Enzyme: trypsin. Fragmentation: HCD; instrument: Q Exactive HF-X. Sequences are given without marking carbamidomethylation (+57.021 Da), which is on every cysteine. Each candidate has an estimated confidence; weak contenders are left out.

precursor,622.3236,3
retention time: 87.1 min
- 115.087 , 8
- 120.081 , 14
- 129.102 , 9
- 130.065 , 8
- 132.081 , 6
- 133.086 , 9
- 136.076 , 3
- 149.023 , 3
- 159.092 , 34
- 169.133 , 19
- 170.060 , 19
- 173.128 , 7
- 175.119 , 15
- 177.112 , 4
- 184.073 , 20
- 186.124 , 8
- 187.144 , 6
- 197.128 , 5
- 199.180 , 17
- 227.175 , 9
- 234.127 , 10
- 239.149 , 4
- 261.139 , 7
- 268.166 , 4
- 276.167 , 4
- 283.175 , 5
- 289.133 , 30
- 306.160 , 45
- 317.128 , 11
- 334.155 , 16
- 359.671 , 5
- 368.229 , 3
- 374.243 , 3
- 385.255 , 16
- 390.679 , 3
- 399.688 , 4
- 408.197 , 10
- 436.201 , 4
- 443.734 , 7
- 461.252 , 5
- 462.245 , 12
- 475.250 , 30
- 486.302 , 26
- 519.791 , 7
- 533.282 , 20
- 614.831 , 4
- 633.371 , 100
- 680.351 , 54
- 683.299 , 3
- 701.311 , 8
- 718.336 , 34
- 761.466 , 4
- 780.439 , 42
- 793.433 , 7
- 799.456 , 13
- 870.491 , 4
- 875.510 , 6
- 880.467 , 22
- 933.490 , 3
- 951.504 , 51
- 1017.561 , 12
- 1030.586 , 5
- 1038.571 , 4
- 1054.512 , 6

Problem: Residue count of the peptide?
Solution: It contains 17 residues.

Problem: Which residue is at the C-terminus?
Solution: That is arginine (R).

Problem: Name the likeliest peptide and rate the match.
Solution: GKETSTNPVASIFAWTR
Posterior probability: 0.99
Other contenders: -

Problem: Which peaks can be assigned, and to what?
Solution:
y1	175.119
y2	276.167
y3	462.245
y4	533.282
y5	680.351
y6	793.433
y7	880.467
y8	951.504
b2	186.124
b7	718.336
b7++	359.671
b8++	408.197
y8-H2O	933.490
b7-NH3	701.311
b8-NH3++	399.688
b11-H2O	1054.512
internal PVA	268.166
immonium F	120.081
immonium W	159.092